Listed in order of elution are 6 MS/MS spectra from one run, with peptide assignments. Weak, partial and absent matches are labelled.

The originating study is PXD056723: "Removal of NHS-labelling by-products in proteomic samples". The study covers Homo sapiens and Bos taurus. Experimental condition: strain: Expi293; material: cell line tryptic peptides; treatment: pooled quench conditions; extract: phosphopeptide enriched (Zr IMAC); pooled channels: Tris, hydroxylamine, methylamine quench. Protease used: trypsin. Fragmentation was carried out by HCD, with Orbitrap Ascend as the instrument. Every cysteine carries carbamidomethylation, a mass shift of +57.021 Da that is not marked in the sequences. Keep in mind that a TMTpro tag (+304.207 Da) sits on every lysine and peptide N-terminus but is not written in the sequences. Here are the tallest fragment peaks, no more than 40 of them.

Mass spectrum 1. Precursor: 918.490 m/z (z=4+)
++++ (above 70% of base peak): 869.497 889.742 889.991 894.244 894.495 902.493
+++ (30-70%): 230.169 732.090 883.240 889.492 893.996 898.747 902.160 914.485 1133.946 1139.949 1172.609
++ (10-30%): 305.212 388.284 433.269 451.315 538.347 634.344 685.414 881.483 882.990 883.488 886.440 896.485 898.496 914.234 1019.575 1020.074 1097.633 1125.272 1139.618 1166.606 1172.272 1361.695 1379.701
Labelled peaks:
  451.315 y1 +K
  538.347 y2 +S
  685.414 y3 +F
  869.497 y5 +PS
  433.269 b1 +Q
  634.344 b3 +NS
  881.483 b11++
  1097.633 b12++ +K
  732.090 b12+++
  1379.701 y10-H3PO4
  1020.074 y13-H3PO4++
  893.996 precursor-H3PO4++++
  914.234 precursor-NH3++++
  305.212 intact tag
  894.244 precursor-H3PO4++++ iso1
  894.495 precursor-H3PO4++++ iso2
  914.485 precursor-NH3++++ iso1
Top hit: QNSPAGNKENIKPNETS(+79.97)PSFSK
Estimated probability: 80%
Alternative assignments: QNSPAGNKENIKPNET(+79.97)SPSFSK - 10%
The fragments leave the site open.
Protein's organism: Homo sapiens

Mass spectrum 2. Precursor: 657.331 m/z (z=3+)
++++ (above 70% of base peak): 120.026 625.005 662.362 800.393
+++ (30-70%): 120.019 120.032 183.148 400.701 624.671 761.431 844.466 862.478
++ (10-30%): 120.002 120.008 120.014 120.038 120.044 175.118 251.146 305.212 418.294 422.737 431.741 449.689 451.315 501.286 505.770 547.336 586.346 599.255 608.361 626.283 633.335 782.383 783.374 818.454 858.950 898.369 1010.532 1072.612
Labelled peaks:
  175.118 y1 +R
  898.369 y7
  449.689 y7++
  418.294 b1 +I
  547.336 b2 +E
  662.362 b3 +D
  761.431 b4 +V
  862.478 b5 +T
  1072.612 b7 +PI
  501.286 y4-H3PO4
  251.146 y4-H3PO4++
  800.393 y7-H3PO4
  400.701 y7-H3PO4++
  1010.532 y9-H3PO4
  505.770 y9-H3PO4++
  844.466 b5-H2O
  624.671 precursor-H3PO4+++
  305.212 intact tag
  625.005 precursor-H3PO4+++ iso1
Top hit: IEDVTPIPSDS(+79.97)TRR
Estimated probability: 60%
Alternative assignments: IEDVTPIPSDST(+79.97)RR - 35%
The fragments leave the site open.
Protein's organism: Homo sapiens

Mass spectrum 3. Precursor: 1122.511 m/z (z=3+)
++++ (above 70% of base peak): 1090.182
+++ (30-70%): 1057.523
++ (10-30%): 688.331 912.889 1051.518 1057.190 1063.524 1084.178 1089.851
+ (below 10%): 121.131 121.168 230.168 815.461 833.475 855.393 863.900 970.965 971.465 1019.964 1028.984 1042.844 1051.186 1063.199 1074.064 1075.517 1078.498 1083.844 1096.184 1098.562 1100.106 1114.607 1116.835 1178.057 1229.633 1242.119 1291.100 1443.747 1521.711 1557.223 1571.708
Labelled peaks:
  688.331 y7
  912.889 y18++
  1019.964 y20++ +LT
  1178.057 b20++
  1057.523 y11-H3PO4
  863.900 y18-H3PO4++
  970.965 y20-H3PO4++
  815.461 b5-H3PO4
  1114.607 b8-H3PO4
  1229.633 b9-H3PO4
  1089.851 precursor-H3PO4+++
  1116.835 precursor-NH3+++
  971.465 y20-H3PO4++ iso1
Top hit: ARS(+79.97)VDALDDLTPPSTAESGSRS(+79.97)PTSNGGR
Estimated probability: 25%
Alternative assignments: ARS(+79.97)VDALDDLTPPSTAES(+79.97)GSRSPTSNGGR - 25%; ARS(+79.97)VDALDDLTPPS(+79.97)TAESGSRSPTSNGGR - 15%; ARS(+79.97)VDALDDLTPPST(+79.97)AESGSRSPTSNGGR - 5%
The fragments leave the site open.

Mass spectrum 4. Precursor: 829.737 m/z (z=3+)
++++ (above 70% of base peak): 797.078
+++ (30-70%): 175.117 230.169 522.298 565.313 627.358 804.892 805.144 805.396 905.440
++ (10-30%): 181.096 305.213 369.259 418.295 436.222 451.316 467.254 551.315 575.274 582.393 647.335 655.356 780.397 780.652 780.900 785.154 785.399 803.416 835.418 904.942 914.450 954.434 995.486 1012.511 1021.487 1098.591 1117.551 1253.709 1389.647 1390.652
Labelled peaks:
  175.117 y1 +R
  575.274 y5
  1021.487 b15++
  805.396 b11-H2O++
  1012.511 b15-H2O++
  797.078 precursor-H3PO4+++
  305.213 intact tag
Top hit: RISHSLY(+79.97)SGIEGLDESPSR
Estimated probability: 30%
Alternative assignments: RISHS(+79.97)LYSGIEGLDESPSR - 10%; RISHSLYS(+79.97)GIEGLDESPSR - 10%
The fragments leave the site open.

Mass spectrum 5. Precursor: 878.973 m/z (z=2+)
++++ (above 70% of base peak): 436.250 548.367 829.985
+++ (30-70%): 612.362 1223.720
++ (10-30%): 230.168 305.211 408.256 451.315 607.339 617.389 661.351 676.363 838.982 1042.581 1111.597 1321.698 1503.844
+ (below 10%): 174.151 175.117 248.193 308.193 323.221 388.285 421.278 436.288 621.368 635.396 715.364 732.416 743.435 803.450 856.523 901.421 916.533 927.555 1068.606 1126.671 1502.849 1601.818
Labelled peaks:
  451.315 y1 +K
  548.367 y2 +P
  715.364 y3 +S(+79.97)
  901.421 y5 +AD
  1321.698 y9
  661.351 y9++
  436.250 b1 +M
  743.435 b4 +PPL
  856.523 b5 +I
  927.555 b6 +A
  1042.581 b7 +D
  617.389 y3-H3PO4
  732.416 y4-H3PO4
  803.450 y5-H3PO4
  916.533 y6-H3PO4
  1126.671 y8-H3PO4
  1223.720 y9-H3PO4
  612.362 y9-H3PO4++
  1111.597 b8-H3PO4
  408.256 a1
  829.985 precursor-H3PO4++
  308.193 int. PPL
  421.278 int. PPLI
  607.339 int. PPLIAD
  305.211 intact tag
Top hit: MPPLIADS(+79.97)PK
Estimated probability: 99%
Matched intensity: 80%; Bond coverage: 7 of 9; Residues the ladder does not order: P2-L4

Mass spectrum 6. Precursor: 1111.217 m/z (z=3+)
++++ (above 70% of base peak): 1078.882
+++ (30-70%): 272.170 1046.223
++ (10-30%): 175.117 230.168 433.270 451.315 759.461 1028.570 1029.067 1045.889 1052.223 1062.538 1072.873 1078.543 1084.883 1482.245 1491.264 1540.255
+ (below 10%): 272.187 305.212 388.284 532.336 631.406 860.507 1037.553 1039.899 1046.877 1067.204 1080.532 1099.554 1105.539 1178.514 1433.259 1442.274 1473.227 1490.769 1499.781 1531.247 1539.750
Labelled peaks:
  175.117 y1 +R
  272.170 y2 +P
  1178.514 y11
  433.270 b1 +Q
  532.336 b2 +V
  631.406 b3 +V
  759.461 b4 +Q
  860.507 b5 +T
  1080.532 y11-H3PO4
  1028.570 b16-H3PO4++
  1078.543 precursor-H3PO4+++
  1105.539 precursor-NH3+++
  305.212 intact tag
  1029.067 b16-H3PO4++ iso1
Top hit: QVVQTPNTVLSTPFRT(+79.97)PSNGAEGLT(+79.97)PR
Estimated probability: 35%
Alternative assignments: QVVQTPNT(+79.97)VLSTPFRTPSNGAEGLT(+79.97)PR - 20%; QVVQTPNTVLST(+79.97)PFRTPSNGAEGLT(+79.97)PR - 10%; QVVQTPNTVLS(+79.97)TPFRTPSNGAEGLT(+79.97)PR - 10%
The fragments leave the site open.